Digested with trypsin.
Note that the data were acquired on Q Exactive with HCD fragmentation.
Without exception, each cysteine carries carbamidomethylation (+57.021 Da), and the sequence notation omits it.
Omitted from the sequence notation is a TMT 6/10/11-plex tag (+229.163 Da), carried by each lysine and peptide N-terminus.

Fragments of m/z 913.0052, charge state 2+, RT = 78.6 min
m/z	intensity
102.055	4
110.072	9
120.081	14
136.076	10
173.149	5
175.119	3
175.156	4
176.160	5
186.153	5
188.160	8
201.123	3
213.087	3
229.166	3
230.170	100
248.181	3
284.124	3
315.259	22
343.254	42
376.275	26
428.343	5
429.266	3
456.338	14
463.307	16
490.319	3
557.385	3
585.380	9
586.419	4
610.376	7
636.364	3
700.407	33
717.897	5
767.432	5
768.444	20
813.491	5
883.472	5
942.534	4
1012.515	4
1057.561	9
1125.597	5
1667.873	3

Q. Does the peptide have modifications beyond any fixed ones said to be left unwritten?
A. The answer is no.

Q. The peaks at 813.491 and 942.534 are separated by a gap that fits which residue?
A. For a gap of 129.043, the match is glutamate (E), with residue mass 129.043.

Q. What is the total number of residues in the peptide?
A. 12 residues in total.

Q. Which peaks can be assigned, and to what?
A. {"y1 +K": 376.275, "y2 +S": 463.307, "y3 +F": 610.376, "y5 +GT": 768.444, "y6 +D": 883.472, "y7 +E": 1012.515, "y8 +I": 1125.597, "b1 +L": 343.254, "b2 +I": 456.338, "b3 +E": 585.380, "b4 +D": 700.407, "b5 +I": 813.491, "b6 +E": 942.534, "b7 +D": 1057.561, "a1": 315.259, "a2": 428.343, "a3": 557.385, "Imm-E": 102.055, "Imm-F": 120.081, "cleaved tag": 230.170}

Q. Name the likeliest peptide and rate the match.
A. LIEDIEDGTFSK 0.99

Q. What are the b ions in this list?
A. b1, b2, b3, b4, b5, b6 and b7.

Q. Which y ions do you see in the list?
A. y1, y2, y3, y5, y6, y7 and y8.

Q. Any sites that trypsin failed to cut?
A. None.

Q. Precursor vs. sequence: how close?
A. Calculation gives m/z 913.0034, hence an error of +2.0 ppm.